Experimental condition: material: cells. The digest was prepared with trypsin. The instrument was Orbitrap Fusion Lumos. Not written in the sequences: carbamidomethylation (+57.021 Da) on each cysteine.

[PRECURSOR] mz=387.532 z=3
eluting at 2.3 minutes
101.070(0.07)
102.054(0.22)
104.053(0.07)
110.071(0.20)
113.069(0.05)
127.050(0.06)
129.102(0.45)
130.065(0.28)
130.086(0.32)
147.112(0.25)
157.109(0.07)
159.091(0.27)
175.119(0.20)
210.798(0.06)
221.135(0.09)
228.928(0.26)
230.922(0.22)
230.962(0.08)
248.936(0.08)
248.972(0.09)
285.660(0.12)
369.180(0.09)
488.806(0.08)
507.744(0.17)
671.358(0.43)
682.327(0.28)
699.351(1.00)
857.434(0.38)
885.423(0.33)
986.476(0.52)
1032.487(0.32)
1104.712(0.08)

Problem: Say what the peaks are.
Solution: [(101.070, "imm. Q"), (102.054, "imm. E"), (129.102, "y1-H2O"), (130.086, "y1-NH3"), (147.112, "y1"), (157.109, "b2(2+)"), (159.091, "imm. W"), (221.135, "b3(2+)"), (285.660, "b4(2+)"), (507.744, "b7(2+)"), (671.358, "a5"), (682.327, "b5-NH3"), (699.351, "b5"), (857.434, "a6"), (885.423, "b6"), (986.476, "y7-H2O")]

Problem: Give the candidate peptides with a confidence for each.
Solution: RRQEEWEK (99%)